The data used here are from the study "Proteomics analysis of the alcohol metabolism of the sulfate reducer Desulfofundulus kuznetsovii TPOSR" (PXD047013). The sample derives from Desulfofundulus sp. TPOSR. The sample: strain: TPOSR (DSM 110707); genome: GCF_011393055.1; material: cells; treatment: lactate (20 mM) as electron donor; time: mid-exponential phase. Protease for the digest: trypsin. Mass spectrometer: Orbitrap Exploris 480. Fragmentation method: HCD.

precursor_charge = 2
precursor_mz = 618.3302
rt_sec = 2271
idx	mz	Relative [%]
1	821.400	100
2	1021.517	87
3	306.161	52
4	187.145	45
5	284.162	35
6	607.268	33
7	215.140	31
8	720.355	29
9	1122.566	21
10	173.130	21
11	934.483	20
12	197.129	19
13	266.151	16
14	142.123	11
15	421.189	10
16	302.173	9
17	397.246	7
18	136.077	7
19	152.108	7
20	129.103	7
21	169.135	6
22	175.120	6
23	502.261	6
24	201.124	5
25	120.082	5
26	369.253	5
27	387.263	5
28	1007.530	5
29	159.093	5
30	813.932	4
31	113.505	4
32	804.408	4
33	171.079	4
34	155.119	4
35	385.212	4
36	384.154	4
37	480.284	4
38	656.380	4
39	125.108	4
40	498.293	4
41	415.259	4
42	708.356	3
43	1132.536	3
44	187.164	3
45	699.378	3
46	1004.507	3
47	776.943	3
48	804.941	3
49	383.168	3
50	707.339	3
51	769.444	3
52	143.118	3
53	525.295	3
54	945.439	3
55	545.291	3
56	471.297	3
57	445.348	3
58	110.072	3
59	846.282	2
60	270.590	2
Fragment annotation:
159.093,Imm-W
173.130,SI-CO internal
175.120,y1
187.145,a2
197.129,b2-H2O
201.124,SI internal
215.140,b2
284.162,b3-H2O
302.173,b3
306.161,y2
387.263,a4
397.246,b4-H2O
415.259,b4
421.189,y3
498.293,b5-H2O
502.261,y8-H2O^2
607.268,y4
720.355,y5
821.400,y6
934.483,y7
1021.517,y8
1122.566,y9
Best candidate: LTSITLWDMR
Confidence: 0.99
Chemical formula: C55H90N14O16S | Monoisotopic mass: 1234.6380 Da | Explained intensity: 77% | Bond coverage: 9 of 9 | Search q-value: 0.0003 | Observed mass: 1234.646 Da | Order not fixed by the main ion series: none